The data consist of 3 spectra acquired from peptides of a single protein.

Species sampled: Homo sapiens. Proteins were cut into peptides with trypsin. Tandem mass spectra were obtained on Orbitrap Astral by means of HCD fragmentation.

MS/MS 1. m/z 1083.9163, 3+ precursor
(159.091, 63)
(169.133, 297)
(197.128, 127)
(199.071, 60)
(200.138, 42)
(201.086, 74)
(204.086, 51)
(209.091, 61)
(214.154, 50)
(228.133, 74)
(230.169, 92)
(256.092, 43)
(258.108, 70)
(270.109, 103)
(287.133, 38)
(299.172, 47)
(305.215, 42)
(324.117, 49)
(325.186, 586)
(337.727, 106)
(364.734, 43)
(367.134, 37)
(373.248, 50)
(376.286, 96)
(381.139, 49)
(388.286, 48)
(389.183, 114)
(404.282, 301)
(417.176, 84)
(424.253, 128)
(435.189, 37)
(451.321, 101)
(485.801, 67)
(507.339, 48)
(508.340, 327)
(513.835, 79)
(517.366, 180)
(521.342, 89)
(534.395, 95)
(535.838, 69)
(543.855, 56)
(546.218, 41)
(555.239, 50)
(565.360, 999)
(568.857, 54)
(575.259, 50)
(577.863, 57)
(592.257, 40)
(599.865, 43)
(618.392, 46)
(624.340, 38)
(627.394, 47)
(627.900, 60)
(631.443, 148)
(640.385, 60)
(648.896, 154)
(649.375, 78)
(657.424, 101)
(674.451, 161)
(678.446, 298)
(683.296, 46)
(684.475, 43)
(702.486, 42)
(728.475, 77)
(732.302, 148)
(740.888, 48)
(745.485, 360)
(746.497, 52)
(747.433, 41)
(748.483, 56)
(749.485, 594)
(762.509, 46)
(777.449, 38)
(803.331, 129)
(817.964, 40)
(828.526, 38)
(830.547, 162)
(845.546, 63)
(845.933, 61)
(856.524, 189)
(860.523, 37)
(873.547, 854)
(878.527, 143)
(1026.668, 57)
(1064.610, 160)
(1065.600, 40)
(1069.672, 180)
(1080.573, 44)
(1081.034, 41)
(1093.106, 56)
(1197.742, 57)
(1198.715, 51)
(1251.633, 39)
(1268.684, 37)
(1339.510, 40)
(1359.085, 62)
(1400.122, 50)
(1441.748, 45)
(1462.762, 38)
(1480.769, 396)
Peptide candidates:
#1 (+304.21)-VLR(+0.98)AQPVQVAEGSEPDGFWEALGGK(+304.21) (90%)
Explained peaks:
| m/z | ion |
|---|---|
| 159.09 | imm(W) |
| 169.13 | int. PV-CO |
| 197.13 | int. PV |
| 200.14 | int. VQ-CO |
| 201.09 | int. AE |
| 228.13 | int. VQ |
| 258.11 | int. AEG |
| 270.11 | int. PDG |
| 299.17 | int. QVA |
| 305.22 | tag ion |
| 325.19 | int. QPV |
| 337.73 | b3 2+ |
| 364.73 | b4-NH3 2+ |
| 373.25 | b4 2+ |
| 376.29 | a1 |
| 404.28 | b1 |
| 417.18 | int. PDGF |
| 424.25 | int. PVQV |
| 451.32 | y1 |
| 485.80 | b6 2+ |
| 508.34 | y2 |
| 517.37 | b2 |
| 565.36 | y3 |
| 640.39 | b9-NH3 2+ |
| 648.90 | b9 2+ |
| 657.42 | b3-NH3 |
| 674.45 | b3 |
| 678.45 | y4 |
| 728.48 | b4-NH3 |
| 732.30 | int. PDGFWE |
| 740.89 | y11 2+ |
| 745.49 | b4 |
| 749.49 | y5 |
| 777.45 | b12 2+ |
| 845.55 | a5 |
| 856.52 | b5-NH3 |
| 860.52 | y6-H2O |
| 873.55 | b5 |
| 878.53 | y6 |
| 1064.61 | y7 |
| 1069.67 | b7 |
| 1197.74 | b8 |
| 1268.68 | y9 |
| 1462.76 | y11-H2O |
| 1480.77 | y11 |

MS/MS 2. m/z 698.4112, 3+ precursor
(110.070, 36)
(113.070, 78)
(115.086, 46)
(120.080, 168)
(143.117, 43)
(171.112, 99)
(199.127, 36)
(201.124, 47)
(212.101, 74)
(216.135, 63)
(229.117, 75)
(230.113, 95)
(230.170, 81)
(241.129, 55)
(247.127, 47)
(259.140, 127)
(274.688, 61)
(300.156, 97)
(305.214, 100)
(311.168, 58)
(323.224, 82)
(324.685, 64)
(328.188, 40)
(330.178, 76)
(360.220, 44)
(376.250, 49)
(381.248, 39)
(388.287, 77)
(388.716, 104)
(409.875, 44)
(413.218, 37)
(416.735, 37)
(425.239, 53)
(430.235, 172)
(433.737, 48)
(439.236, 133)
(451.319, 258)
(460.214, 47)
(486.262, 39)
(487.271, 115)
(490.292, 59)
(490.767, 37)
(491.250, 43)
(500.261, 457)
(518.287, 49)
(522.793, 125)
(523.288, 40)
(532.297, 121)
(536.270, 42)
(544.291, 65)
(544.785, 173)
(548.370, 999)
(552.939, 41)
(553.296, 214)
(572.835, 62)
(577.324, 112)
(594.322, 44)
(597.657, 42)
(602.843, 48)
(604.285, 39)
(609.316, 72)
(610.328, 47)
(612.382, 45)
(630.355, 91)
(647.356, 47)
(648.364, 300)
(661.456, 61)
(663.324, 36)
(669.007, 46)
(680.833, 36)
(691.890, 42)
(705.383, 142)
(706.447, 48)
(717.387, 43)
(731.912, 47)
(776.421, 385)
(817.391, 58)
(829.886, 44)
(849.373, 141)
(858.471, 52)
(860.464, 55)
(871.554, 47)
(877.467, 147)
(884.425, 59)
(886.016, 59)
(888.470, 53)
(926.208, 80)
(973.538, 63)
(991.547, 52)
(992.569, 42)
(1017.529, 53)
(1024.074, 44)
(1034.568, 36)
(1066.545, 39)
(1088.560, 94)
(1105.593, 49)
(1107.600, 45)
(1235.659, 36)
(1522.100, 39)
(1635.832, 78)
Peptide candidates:
#1 (+304.21)-ANSAGATR(+0.98)AVEVLPK(+304.21) (90%)
Explained peaks:
| m/z | ion |
|---|---|
| 212.10 | int. GAT-H2O |
| 230.11 | int. GAT |
| 274.69 | y2 2+ |
| 300.16 | int. AVE |
| 305.21 | tag ion |
| 328.19 | int. VEV |
| 330.18 | int. ATR(+0.98) |
| 376.25 | b1 |
| 451.32 | y1 |
| 490.29 | b2 |
| 544.29 | b9-H2O 2+ |
| 544.79 | b9-NH3 2+ |
| 548.37 | y2 |
| 553.30 | b9 2+ |
| 577.32 | b3 |
| 594.32 | b10-NH3 2+ |
| 630.36 | b4-H2O |
| 648.36 | b4 |
| 661.46 | y3 |
| 705.38 | b5 |
| 776.42 | b6 |
| 871.55 | y5-H2O |
| 877.47 | b7 |
| 1017.53 | b8-NH3 |
| 1088.56 | b9-NH3 |
| 1105.59 | b9 |

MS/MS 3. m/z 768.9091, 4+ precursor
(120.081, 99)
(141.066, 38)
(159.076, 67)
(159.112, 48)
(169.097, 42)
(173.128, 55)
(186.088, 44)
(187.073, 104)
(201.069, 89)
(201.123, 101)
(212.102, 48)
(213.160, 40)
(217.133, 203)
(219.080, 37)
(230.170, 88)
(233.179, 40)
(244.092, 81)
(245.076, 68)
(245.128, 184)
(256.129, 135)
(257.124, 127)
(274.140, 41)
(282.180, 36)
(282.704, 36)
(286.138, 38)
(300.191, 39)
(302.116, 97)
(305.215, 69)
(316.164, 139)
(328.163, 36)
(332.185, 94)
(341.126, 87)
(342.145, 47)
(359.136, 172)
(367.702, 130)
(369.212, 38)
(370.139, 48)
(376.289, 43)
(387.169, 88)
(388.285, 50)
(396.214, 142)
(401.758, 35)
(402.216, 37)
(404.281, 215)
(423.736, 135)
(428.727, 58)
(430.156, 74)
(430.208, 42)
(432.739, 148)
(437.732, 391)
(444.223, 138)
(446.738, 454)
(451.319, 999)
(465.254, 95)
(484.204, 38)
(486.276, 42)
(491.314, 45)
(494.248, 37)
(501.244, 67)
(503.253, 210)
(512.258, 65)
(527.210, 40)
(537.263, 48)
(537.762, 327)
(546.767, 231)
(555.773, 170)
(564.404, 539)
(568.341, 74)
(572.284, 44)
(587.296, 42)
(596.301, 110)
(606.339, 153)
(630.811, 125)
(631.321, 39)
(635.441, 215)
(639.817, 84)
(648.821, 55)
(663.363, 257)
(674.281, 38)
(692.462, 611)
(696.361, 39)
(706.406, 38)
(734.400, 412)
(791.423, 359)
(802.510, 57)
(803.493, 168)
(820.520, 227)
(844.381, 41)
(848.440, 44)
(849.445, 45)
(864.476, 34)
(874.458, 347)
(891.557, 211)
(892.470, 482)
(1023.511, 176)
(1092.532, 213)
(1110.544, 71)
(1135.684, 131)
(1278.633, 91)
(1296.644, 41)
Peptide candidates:
#1 (+304.21)-VSN(+0.98)GAGTMSVSLVADENPFAQGALK(+304.21) (99%)
Explained peaks:
| m/z | ion |
|---|---|
| 120.08 | imm(F) |
| 141.07 | int. GT-H2O |
| 159.08 | int. GT |
| 173.13 | int. SL-CO |
| 186.09 | int. QG |
| 201.07 | int. MS-H2O |
| 201.12 | int. SL |
| 212.10 | int. NP |
| 213.16 | int. LV |
| 217.13 | int. PF-CO |
| 219.08 | int. MS |
| 244.09 | int. EN |
| 245.08 | int. DE |
| 245.13 | int. PF |
| 256.13 | int. SVS-H2O |
| 257.12 | int. AQG |
| 274.14 | int. SVS |
| 282.18 | int. VSL-H2O |
| 282.70 | y2 2+ |
| 286.14 | int. VAD |
| 300.19 | int. VSL |
| 305.22 | tag ion |
| 316.16 | int. PFA |
| 328.16 | int. AQGA |
| 376.29 | a1 |
| 404.28 | b1 |
| 430.16 | int. ADEN |
| 430.21 | int. NPFA |
| 444.22 | int. PFAQ |
| 451.32 | y1 |
| 491.31 | b2 |
| 501.24 | int. PFAQG |
| 564.40 | y2 |
| 568.34 | y8 2+ |
| 572.28 | int. PFAQGA |
| 606.34 | b3 |
| 635.44 | y3 |
| 663.36 | b4 |
| 692.46 | y4 |
| 706.41 | a5 |
| 734.40 | b5 |
| 791.42 | b6 |
| 803.49 | y5-NH3 |
| 820.52 | y5 |
| 864.48 | a7 |
| 874.46 | b7-H2O |
| 891.56 | y6 |
| 892.47 | b7 |
| 1023.51 | b8 |
| 1092.53 | b9-H2O |
| 1110.54 | b9 |
| 1135.68 | y8 |
| 1278.63 | b11-H2O |
| 1296.64 | b11 |

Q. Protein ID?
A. Gelsolin (GSN, P06396).

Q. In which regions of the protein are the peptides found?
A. VSNGAGTMSVSLVADENPFAQGALK (303-327), ANSAGATRAVEVLPK (570-584), VLRAQPVQVAEGSEPDGFWEALGGK (624-648).

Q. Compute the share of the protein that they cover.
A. The coverage comes to 65 of 782 residues, or 8%.